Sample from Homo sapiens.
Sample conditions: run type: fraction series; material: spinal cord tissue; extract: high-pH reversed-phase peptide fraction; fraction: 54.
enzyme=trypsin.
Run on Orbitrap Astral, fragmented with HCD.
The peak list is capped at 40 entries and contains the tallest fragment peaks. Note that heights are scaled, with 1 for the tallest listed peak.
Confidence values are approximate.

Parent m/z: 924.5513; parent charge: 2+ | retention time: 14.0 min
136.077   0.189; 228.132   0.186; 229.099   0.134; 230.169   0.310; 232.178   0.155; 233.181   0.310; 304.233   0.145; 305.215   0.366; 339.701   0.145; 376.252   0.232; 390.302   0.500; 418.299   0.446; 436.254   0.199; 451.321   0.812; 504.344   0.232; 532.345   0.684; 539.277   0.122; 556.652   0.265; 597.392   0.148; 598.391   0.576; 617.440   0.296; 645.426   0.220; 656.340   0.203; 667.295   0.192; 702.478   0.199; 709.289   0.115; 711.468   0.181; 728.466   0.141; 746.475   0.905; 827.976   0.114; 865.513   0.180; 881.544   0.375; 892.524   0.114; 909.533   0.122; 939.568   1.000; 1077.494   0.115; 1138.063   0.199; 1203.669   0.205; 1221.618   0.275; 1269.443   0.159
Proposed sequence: (tmtpro)-LNITYPMLFK(tmtpro) (prob. 0.99)
Elemental formula: C76[13C]14H144N14[15N]4O20S
Precursor error: +0.2 ppm
Intensity explained: 65%
Bonds covered: 8 of 9
Protein's organism: Homo sapiens
Order not shown by the fragments: P6-M7
Peak identities:
- imm(Y), 136.077
- int. NI, 228.132
- intact tag, 305.215
- a1, 390.302
- b1, 418.299
- y1, 451.321
- a2, 504.344
- b2, 532.345
- y2, 598.391
- a3, 617.440
- b3, 645.426
- y3, 711.468
- b4-H2O, 728.466
- b4, 746.475
- a5, 881.544
- b5, 909.533
- y5, 939.568
- y7, 1203.669